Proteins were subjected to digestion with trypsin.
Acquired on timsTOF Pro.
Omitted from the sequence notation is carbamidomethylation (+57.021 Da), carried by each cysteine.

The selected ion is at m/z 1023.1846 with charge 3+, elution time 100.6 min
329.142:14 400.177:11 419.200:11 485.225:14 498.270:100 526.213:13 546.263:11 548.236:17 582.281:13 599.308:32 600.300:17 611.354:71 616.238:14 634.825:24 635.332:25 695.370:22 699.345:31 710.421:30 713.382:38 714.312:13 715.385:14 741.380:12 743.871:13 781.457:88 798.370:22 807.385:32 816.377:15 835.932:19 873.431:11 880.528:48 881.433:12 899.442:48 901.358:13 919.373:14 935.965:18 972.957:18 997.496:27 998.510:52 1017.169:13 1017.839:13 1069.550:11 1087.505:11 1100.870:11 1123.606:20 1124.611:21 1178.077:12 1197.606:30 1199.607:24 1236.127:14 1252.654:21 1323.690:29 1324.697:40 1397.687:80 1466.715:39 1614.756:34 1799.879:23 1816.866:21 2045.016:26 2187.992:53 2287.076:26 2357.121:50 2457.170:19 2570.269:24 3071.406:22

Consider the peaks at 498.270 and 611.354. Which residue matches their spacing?
The separation is 113.084, consistent with leucine or isoleucine (L/I) at residue mass 113.084.

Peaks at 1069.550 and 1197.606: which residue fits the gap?
Difference 128.056, in line with glutamine (Q) (residue mass 128.059).

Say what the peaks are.
y(4) 498.270 | y(5) +I 611.354 | y(6) +V 710.421 | y(7) +A 781.457 | y(8) +V 880.528 | y(10) +NE 1123.606 | y(11) +E 1252.654 | y(12) +A 1323.690 | y(15)^2 +SM(+15.99)I 835.932 | y(16) +E 1799.879 | y(17)^2 +A 935.965 | y(22)^2 1178.077 | b(7) 600.300 | b(8) +L 713.382 | b(10) +GE 899.442 | b(11) +V 998.510 | b(12) +A 1069.550 | b(13) +Q 1197.606 | b(15) +AE 1397.687 | b(22) 2187.992 | b(23) +V 2287.076 | b(25) +AV 2457.170 | b(26) +I 2570.269 | b(7)-H2O 582.281 | b(8)-H2O 695.370 | b(10)-H2O 881.433 | b(16)-H2O 1466.715 | precursor-H2O^3 1017.169 | QAE internal 329.142 | y(10)+i 1124.611 | y(12)+i 1324.697

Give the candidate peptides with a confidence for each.
1. TGPAATTLGEVAQAESM(+15.99)IAENEVAVIGFFK (prob. 99%)

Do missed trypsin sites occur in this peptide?
Count: 0.

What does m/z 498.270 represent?
m/z 498.270 is due to y(4), that is, the last 4 residues (GFFK), charge 1+.